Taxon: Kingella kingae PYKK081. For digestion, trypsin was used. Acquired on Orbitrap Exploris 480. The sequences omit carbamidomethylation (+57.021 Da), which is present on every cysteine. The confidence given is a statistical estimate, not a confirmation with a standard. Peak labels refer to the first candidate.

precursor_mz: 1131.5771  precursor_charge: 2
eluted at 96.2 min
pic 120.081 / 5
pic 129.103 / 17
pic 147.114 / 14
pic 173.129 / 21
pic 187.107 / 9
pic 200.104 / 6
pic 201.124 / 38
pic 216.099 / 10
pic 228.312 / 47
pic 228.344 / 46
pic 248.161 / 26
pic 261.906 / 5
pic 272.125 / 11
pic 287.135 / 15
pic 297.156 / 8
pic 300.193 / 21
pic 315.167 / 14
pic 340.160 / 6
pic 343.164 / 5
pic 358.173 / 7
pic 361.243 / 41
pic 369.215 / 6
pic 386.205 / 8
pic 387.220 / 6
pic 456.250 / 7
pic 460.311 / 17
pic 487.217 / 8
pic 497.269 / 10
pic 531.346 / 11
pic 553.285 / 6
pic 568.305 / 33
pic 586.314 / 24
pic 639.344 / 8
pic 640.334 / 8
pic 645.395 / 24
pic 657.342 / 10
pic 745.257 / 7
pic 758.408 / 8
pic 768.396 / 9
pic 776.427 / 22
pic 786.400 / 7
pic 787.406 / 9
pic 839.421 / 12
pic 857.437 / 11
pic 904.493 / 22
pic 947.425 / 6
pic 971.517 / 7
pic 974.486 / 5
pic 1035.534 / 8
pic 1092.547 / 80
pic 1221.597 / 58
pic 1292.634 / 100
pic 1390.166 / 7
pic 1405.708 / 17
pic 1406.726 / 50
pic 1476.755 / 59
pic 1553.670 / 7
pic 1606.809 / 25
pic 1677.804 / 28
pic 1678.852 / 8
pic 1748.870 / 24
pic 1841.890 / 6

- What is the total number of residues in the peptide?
  22 amino acid residues.

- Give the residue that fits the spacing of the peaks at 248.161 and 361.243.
  The gap amounts to 113.082; the matching residue is leucine or isoleucine (L/I) at residue mass 113.084.

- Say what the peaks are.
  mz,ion
129.103,y1-18
147.114,y1
173.129,a2
187.107,int(VS)
200.104,int(QA)
201.124,b2
216.099,int(SQ)
248.161,y2
272.125,int(AAE)
287.135,int(SQA)
297.156,int(VSQ-18)
300.193,b3
315.167,int(VSQ)
358.173,int(SQAA)
361.243,y3
369.215,b4-18
386.205,int(VSQA)
387.220,b4
460.311,y4
497.269,b5-18
531.346,y5
568.305,b6-18
586.314,b6
639.344,b7-18
640.334,b7-17
645.395,y6
758.408,y7-18
768.396,b8-18
776.427,y7
786.400,b8
839.421,b9-18
857.437,b9
904.493,y8
1035.534,y9
1092.547,y10
1221.597,y11
1292.634,y12
1405.708,y13
1476.755,y14

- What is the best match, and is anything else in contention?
  SIVSQAAEALAEGMQMNAVLTK
Probability: 99%

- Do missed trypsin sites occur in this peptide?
  There are none.

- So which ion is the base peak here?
  The ion y12 accounts for m/z 1292.634: the last 12 residues (AEGMQMNAVLTK), charge 1+.

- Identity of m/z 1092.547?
  m/z 1092.547 represents y10, namely the last 10 residues (GMQMNAVLTK), charge 1+.

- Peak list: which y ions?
  y1, y2, y3, y4, y5, y6, y7, y8, y9, y10, y11, y12, y13 and y14.